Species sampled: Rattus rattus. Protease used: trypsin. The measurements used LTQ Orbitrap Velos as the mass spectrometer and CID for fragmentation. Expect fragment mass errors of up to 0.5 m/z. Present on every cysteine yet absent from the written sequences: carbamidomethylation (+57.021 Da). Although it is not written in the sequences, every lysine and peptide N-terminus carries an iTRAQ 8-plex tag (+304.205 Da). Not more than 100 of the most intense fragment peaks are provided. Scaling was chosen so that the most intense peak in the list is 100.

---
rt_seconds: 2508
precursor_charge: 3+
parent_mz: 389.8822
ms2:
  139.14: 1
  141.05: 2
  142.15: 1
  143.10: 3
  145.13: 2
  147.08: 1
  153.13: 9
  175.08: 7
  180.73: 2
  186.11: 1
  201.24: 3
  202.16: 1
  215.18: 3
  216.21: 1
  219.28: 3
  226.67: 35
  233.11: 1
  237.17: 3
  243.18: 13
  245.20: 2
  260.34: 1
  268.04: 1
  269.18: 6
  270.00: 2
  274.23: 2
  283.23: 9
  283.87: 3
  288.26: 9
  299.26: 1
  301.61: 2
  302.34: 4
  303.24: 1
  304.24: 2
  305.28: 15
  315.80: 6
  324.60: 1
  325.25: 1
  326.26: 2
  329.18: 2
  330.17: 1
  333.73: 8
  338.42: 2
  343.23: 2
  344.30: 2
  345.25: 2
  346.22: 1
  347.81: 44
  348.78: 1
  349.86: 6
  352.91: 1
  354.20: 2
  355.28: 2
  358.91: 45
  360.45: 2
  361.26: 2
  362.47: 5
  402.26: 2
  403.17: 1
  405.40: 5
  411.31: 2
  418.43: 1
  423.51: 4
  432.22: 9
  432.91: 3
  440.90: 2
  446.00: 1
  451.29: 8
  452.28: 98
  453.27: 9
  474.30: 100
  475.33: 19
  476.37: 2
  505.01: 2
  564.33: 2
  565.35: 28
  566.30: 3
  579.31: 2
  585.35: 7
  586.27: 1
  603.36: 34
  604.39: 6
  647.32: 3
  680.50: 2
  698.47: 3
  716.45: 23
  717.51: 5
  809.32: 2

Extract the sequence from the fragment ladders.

Converting the precursor at m/z 389.8822 (3+) to neutral mass gives 1166.625 Da.

The y-ion series, read from the C-terminus, with a start of 19.018 (water plus a proton):
y1 175.08: +156.06 = R
y2 288.26: +113.18 = L/I
y(n) 474.30: +186.04 = a gap (could be W, or A + D, or E + G, or S + V, in either order)
y(n) 603.36: +129.06 = E
y(n) 716.45: +113.09 = L/I
Subtracting the last y ion from MH+: 451.18 = a mass that would fit F, or M(+15.99), after taking off the terminal +304.21

Here is the b series, read from the N-terminus and starting from a proton (1.007):
b1 452.28: +451.27 = a mass that would fit F, or M(+15.99), after taking off the terminal +304.21
b2 565.35: +113.07 = L/I

These steps get as far as [451.27 Da]LE[186.04 Da]LR, leaving the gaps open. L is written for L/I.

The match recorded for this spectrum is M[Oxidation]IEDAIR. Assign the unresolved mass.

- [iTRAQ8plex]-M[Oxidation]: calculated 451.241, observed 451.27
- DA: calculated 186.064, observed 186.04
Whole peptide: calculated 1166.627 Da, measured 1166.625.

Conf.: firm
Peaks accounted for: 175.08: y1 | 226.67: b1^2 | 283.23: b2^2 | 288.26: y2 | 302.34: y5^2 | 347.81: b3^2 | 358.91: y6^2 | 405.40: b4^2 | 440.90: b5^2 | 452.28: b1 | 453.27: b1 iso1 | 474.30: y4 | 475.33: y4 iso1 | 565.35: b2 | 566.30: b2 iso1 | 585.35: y5-18 | 586.27: y5-18 iso1 | 603.36: y5 | 604.39: y5 iso1 | 716.45: y6 | 717.51: y6 iso1